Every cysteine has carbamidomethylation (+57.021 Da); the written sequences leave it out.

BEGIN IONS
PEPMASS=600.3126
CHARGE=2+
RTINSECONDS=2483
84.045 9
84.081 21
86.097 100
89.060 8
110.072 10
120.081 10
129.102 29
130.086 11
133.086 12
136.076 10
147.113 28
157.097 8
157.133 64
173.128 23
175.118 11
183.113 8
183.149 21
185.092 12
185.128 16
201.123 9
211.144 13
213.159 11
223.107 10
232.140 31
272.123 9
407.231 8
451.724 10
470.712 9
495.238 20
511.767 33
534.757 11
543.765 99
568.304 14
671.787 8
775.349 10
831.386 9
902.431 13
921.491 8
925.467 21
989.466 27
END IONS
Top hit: LPSGSDHVM(ox)LK, probability 0.99
Calculated monoisotopic mass: 1198.6016 Da
Precursor error: +7.5 ppm
Backbone bonds with an ion: 6 of 10
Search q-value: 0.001
From protein: Neural cell adhesion molecule 1 (Ncam1, P13595)
Residues: 652-662
Protein's organism: Mus musculus
Residues whose order the peaks leave open: G4-V8
Peak identities: 84.081 = imm(K-NH3) | 86.097 = imm(L/I) | 110.072 = imm(H) | 129.102 = y1-H2O | 130.086 = y1-NH3 | 147.113 = y1 | 157.097 = internal PS-CO | 183.149 = a2 | 185.092 = internal PS | 211.144 = b2 | 407.231 = y3 | 451.724 = y8 2+ | 470.712 = b9 2+ | 495.238 = y9 2+ | 511.767 = y10-CH4SO 2+ | 534.757 = y10-H2O 2+ | 543.765 = y10 2+ | 568.304 = precursor-CH4SO 2+ | 902.431 = y8 | 925.467 = y9-CH4SO | 989.466 = y9

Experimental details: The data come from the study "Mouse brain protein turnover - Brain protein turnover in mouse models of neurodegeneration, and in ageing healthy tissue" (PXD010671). Origin (species): Mus musculus. The sample: medium: heavy lysine (13C6-lysine) diet. Protein digestion was performed with trypsin. The measurements used Q Exactive as the mass spectrometer and HCD for fragmentation.